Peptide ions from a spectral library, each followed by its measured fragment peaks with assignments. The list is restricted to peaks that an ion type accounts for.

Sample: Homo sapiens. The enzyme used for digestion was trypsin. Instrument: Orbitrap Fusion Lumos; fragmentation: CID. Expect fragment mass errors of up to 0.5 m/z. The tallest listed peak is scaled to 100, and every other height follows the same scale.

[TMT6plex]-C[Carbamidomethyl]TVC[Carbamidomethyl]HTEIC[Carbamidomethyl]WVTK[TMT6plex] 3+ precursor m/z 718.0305
376.26 <54%> y(1)
477.40 <100%> y(2)
478.38 <32%> y(2) 13C
559.51 <65%> b(7)++
576.48 <61%> y(3)
577.49 <29%> y(3) 13C
616.18 <79%> b(8)++
702.01 <88%> y(9)++
762.59 <57%> y(4)
763.56 <33%> y(4) 13C
922.59 <42%> y(5)
923.60 <32%> y(5) 13C
Certainty: firm

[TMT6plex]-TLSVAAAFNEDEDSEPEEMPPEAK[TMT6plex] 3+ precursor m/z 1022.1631
376.36 <7%> y(1)
385.83 <26%> y(5)++
447.36 <7%> y(2)
628.94 <47%> y(9)++
630.39 <4%> b(4)
673.51 <8%> y(4)
701.56 <11%> b(5)
770.55 <100%> y(5)
771.49 <6%> y(5) 13C
772.50 <10%> b(6)
843.50 <14%> b(7)
901.56 <12%> y(6)
972.22 <4%> y(15)-H2O++
990.65 <18%> b(8)
1082.67 <15%> b(18)++
1139.34 <8%> b(19)-H2O++
1148.26 <37%> b(19)++
1233.77 <6%> b(10)
1256.71 <24%> y(9)
1257.69 <5%> y(9) 13C
1345.11 <6%> b(23)++
1808.89 <56%> b(15)
1809.92 <11%> b(15) 13C
Certainty: firm

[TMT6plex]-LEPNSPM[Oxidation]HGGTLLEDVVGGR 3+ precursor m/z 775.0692
472.30 <67%> b(2)
487.35 <57%> y(5)
605.03 <98%> b(9)++
633.70 <34%> b(10)++
655.70 <90%> y(13)++
731.67 <100%> b(12)-H2O++ or y(7)
740.63 <53%> b(12)++
752.51 <42%> b(5)-H2O
844.51 <57%> y(8)
845.53 <38%> y(8) 13C
861.83 <48%> b(14)++
926.67 <43%> y(18)++
957.67 <46%> y(9)
1014.67 <42%> b(7)
1115.76 <48%> y(11)
1116.66 <40%> y(11) 13C
1172.71 <97%> y(12)
Certainty: firm

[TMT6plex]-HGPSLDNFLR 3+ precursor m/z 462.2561
367.27 <7%> b(1)
419.04 <11%> b(6)++
424.30 <5%> b(2)
435.42 <3%> y(3)
456.66 <100%> precursor-H2O+++
549.53 <8%> b(8)++ or y(4)
664.43 <6%> y(5)
Certainty: firm

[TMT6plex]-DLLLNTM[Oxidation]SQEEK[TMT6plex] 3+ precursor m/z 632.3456
376.32 <100%> y(1)
377.34 <21%> y(1) 13C
450.50 <20%> b(6)++
505.40 <100%> y(2)
506.42 <34%> y(2) 13C
515.22 <70%> b(7)-H2O++
524.15 <26%> b(7)++
549.66 <25%> y(7)++
567.60 <24%> b(8)++
571.37 <18%> b(3)
684.57 <32%> b(4)
685.52 <18%> b(4) 13C
695.86 <27%> b(10)++
798.59 <26%> b(5)
849.55 <19%> y(5)
Certainty: firm